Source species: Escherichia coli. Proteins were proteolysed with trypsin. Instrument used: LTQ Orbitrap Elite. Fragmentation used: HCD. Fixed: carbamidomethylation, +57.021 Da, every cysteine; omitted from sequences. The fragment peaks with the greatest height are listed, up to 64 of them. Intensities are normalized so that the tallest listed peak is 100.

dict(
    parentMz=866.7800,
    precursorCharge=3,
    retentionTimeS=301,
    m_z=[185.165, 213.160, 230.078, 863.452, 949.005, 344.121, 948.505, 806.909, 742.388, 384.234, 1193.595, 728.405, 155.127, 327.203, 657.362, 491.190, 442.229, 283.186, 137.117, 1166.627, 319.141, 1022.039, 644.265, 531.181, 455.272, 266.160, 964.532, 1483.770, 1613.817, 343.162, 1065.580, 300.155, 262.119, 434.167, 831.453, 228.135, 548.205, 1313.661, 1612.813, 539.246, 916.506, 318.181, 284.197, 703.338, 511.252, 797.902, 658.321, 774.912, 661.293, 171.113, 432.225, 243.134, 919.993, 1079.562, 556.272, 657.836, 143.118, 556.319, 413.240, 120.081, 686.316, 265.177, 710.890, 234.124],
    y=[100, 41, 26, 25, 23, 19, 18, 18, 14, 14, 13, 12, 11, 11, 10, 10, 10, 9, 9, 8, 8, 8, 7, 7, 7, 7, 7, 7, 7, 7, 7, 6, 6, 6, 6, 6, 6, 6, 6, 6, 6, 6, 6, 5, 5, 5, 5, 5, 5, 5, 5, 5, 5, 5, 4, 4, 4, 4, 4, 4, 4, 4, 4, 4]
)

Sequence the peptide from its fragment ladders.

The 3+ precursor ion, m/z 866.7800, has neutral mass 2597.318 Da.

In the y series, reading runs from the C-terminus and begins at water plus a proton (19.018):
y1 155.127: +136.109 = K(+8.01)
y2 283.186: +128.059 = Q
y3 384.234: +101.048 = T
y4 455.272: +71.038 = A
y5 556.319: +101.047 = T
y6 657.362: +101.043 = T
y7 728.405: +71.043 = A
y9 964.532: +236.127 = a gap that may be H + V (this step gives no order)
y10 1065.580: +101.048 = T
y11 1166.627: +101.047 = T
y12 1313.661: +147.034 = M(+15.99)
y14 1483.770: +170.109 = a gap that may be A + V, or G + L/I (this step gives no order)
y15 1612.813: +129.043 = E
The gap from the last y ion to the whole peptide (MH+) is 985.51, which corresponds to a gap of unknown composition

We read the b series from the N-terminus, starting from a proton (1.007):
b2 213.160: +212.153 = a gap that may be L/I + V (this step gives no order)
b3 327.203: +114.043 = N
b4 442.229: +115.026 = D
b5 556.272: +114.043 = N
b6 703.338: +147.066 = F

Across the two ladders, b 703.338 to the complement of y 1612.813: 283.18 = a gap of unknown composition

Together the steps give [gap 212.153]NDNF[gap 283.18]E[gap 170.109]M[+15.9949]TT[gap 236.127]ATTATQK[+8.0142], with each open stretch written as its mass.

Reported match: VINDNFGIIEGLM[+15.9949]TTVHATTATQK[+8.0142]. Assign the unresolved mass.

VI accounts for the 212.153 gap (calc. 212.152).
GII accounts for the 283.18 gap (calc. 283.190).
GL accounts for the 170.109 gap (calc. 170.106).
VH accounts for the 236.127 gap (calc. 236.127).
Calculated mass 2597.325 Da; observed 2597.318 Da.

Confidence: 99%
Peak identities: 120.081 [F immonium], 137.117 [y1-H2O], 143.118 [int GI-CO], 155.127 [y1], 171.113 [int GI], 185.165 [a2], 213.160 [b2], 228.135 [int IN], 230.078 [int ND], 234.124 [int NF-CO], 243.134 [int IE], 262.119 [int NF], 265.177 [y2-H2O], 266.160 [y2-NH3], 283.186 [y2], 284.197 [int GII], 300.155 [int IEG], 318.181 [int FGI], 319.141 [int NFG], 327.203 [b3], 343.162 [int IND], 344.121 [int NDN], 384.234 [y3], 413.240 [int GIIE], 432.225 [int NFGI], 434.167 [int DNFG], 442.229 [b4], 455.272 [y4], 491.190 [int NDNF], 539.246 [b5-NH3], 556.272 [b5], 556.319 [y5], 657.362 [y6], 686.316 [b6-NH3], 703.338 [b6], 728.405 [y7], 742.388 [y14++], 774.912 [y15-CH4SO++], 797.902 [y15-H2O++], 806.909 [y15++], 831.453 [y16-CH4SO++], 863.452 [y16++], 916.506 [y18-CH4SO++], 919.993 [y17++], 948.505 [y18++], 949.005 [y18++ M+1], 964.532 [y9], 1022.039 [y19++], 1065.580 [y10], 1166.627 [y11], 1193.595 [y22++], 1313.661 [y12], 1483.770 [y14], 1612.813 [y15], 1613.817 [y15 M+1]